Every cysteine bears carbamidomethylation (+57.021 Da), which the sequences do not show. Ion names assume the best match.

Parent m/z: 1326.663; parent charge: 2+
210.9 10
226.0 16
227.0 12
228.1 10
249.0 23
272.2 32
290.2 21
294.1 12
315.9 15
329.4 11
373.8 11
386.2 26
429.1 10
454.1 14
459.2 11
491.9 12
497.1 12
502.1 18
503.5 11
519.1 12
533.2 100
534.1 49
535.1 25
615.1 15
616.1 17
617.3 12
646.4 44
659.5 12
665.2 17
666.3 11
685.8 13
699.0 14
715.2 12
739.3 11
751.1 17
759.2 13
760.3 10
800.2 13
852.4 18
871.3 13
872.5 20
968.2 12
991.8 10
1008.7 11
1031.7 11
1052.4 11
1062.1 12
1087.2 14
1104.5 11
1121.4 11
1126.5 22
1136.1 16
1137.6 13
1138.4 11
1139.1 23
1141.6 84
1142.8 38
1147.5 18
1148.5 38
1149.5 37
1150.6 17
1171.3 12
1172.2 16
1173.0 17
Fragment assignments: 272.2 y2 +PR, 386.2 y3 +N, 533.2 y4 +F, 646.4 y5 +L, 872.5 y7 +LL, 1141.6 y10 +PGD
Call: YLACQDQEYIINPGDLLLFNPR
Probability correct: 90%
Molecular formula: C120H182N30O36S; Explained intensity: 25%; Bonds covered: 6 of 21; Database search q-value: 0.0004; Source protein: Uncharacterized HTH-type transcriptional regulator YbfI (ybfI, O31449); Organism: Bacillus subtilis; Observed mass: 2651.311 Da; Order not fixed by the main ion series: Y1-N12, P13-D15, P21-R22

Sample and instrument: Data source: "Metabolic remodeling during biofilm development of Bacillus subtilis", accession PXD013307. Species sampled: Bacillus subtilis subsp. subtilis NCIB 3610 = ATCC 6051 = DSM 10. Sample conditions: strain: NCIB 3610; material: pellicle biofilm cells; time: 32 h. Enzyme used for proteolysis: trypsin. Method used for fragmentation: HCD. Fragments were measured at unit resolution, so match them within 0.5 m/z.